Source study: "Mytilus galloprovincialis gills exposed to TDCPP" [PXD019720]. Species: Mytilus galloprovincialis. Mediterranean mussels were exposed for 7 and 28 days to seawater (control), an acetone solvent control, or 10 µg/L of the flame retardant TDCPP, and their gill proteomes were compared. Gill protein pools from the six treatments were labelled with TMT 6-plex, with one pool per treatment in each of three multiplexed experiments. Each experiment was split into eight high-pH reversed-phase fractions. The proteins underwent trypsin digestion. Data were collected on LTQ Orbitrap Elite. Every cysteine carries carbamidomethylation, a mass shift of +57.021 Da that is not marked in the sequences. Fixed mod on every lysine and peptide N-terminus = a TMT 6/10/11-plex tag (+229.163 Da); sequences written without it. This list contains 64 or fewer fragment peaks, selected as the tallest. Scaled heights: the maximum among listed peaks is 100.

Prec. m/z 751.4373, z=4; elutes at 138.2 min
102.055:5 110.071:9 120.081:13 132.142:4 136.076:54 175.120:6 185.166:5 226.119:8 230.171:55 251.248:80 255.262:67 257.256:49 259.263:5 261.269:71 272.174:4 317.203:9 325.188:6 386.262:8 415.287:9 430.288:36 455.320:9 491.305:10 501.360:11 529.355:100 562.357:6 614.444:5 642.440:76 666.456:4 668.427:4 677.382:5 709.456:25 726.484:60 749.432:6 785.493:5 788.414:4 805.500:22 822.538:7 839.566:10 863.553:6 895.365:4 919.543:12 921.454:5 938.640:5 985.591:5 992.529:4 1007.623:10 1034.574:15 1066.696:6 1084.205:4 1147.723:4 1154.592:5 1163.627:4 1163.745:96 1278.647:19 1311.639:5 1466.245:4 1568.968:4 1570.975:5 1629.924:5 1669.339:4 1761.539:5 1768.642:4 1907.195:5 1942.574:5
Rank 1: SLVIYNDEDFGKPQVIPKPR
Estimated probability: 0.99
Lower-ranked matches: none
Mods: only the fixed ones | Formula: C130[13C]12H227N30[15N]3O37 | Calculated monoisotopic mass: 3001.7209 Da | Error: -0.3 ppm | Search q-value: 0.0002 | Protein match: Translin-associated factor X-interacting protein 1 N-terminal domain-containing protein (MGAL_10B065415, A0A8B6CKC8) | Residues: 84-103 | Neutral mass: 3001.720 Da | Stretches of unproven order: F10-K12, P17-K18
Peaks accounted for: {"y1": 175.120, "y2": 272.174, "y4": 726.484, "y5": 839.566, "y6": 938.640, "y7": 1066.696, "y8": 1163.745, "b1": 317.203, "b2": 430.288, "b3": 529.355, "b4": 642.440, "b5": 805.500, "b6": 919.543, "b7": 1034.574, "b8": 1163.627, "b9": 1278.647, "y4-NH3": 709.456, "y5-NH3": 822.538, "a3": 501.360, "a4": 614.444, "int(PQ)": 226.119, "int(PQV)": 325.188, "int(GK)": 415.287, "int(KP)": 455.320, "int(FGK)": 562.357, "int(DFGK)": 677.382, "E immonium": 102.055, "F immonium": 120.081, "Y immonium": 136.076, "tag ion": 230.171}